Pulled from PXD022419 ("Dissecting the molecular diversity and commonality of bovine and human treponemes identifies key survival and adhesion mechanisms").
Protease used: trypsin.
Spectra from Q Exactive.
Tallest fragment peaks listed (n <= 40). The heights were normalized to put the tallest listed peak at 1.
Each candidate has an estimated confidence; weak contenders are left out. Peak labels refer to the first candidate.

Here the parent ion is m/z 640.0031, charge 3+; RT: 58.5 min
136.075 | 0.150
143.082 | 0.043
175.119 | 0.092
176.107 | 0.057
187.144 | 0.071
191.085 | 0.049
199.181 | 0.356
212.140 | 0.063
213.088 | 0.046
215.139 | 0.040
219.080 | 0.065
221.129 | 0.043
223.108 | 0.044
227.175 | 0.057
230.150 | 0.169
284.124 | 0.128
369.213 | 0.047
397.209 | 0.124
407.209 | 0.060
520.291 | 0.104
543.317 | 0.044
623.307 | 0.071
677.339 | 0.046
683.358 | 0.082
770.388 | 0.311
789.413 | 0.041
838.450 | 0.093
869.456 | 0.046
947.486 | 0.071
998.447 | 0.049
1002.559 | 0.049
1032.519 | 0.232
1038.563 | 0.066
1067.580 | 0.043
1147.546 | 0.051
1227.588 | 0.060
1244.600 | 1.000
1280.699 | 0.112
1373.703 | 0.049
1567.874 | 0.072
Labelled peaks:
136.075,imm Y
175.119,y1
187.144,int. LT-28
191.085,int. SM-28
199.181,a2
212.140,int. TK-18
213.088,int. PD
215.139,int. LT
219.080,int. SM
227.175,b2
230.150,int. TK
407.209,y3
520.291,y4
683.358,y5
770.388,y6
869.456,y7
1032.519,y8
1147.546,y9
1244.600,y10
Interpretation: LISMTKPDYVSYLTMR
Match confidence: very high, 99%
Modifications: none
Molecular formula: C86H140N20O25S2
Precursor error: +7.0 ppm
Measured neutral mass: 1916.987 Da